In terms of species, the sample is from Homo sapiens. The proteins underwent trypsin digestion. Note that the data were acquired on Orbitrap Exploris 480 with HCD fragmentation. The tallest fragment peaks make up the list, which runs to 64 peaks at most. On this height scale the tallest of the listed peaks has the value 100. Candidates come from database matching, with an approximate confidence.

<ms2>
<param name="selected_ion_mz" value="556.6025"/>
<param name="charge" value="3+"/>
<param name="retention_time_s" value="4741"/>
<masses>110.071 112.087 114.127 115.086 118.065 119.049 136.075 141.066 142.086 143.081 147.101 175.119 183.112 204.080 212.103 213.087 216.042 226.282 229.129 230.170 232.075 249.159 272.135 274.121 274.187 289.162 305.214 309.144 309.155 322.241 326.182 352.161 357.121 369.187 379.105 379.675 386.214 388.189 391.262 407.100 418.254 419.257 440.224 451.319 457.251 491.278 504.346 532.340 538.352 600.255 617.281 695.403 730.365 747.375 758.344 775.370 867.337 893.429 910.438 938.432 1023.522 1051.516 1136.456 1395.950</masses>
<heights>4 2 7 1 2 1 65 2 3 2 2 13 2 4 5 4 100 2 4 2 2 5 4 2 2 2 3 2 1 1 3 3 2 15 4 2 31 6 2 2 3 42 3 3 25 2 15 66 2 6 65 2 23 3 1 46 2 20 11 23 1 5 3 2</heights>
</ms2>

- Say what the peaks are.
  {"175.119": "y1", "289.162": "y2", "386.214": "y3", "457.251": "y4", "229.129": "y4^2", "617.281": "y5", "309.144": "y5^2", "730.365": "y6", "893.429": "y7", "1136.456": "y8", "419.257": "b1", "532.340": "b2", "775.370": "b3", "938.432": "b4", "1051.516": "b5", "272.135": "y2-NH3", "369.187": "y3-NH3", "440.224": "y4-NH3", "600.255": "y5-NH3", "758.344": "b3-NH3", "391.262": "a1", "504.346": "a2", "747.375": "a3", "910.438": "a4", "1023.522": "a5", "204.080": "int(C(cam)A-CO)", "212.103": "int(PN)", "232.075": "int(C(cam)A)", "274.121": "int(LC(cam))", "357.121": "int(IY(ph))", "379.105": "int(Y(ph)Y-CO)", "407.100": "int(Y(ph)Y)", "112.087": "R-NH3 immonium", "136.075": "Y immonium", "216.042": "Y(ph) immonium", "305.214": "cleaved tag"}

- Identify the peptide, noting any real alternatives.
  (tmtpro)-NIY(ph)YLC(cam)APNR (prob. 0.99)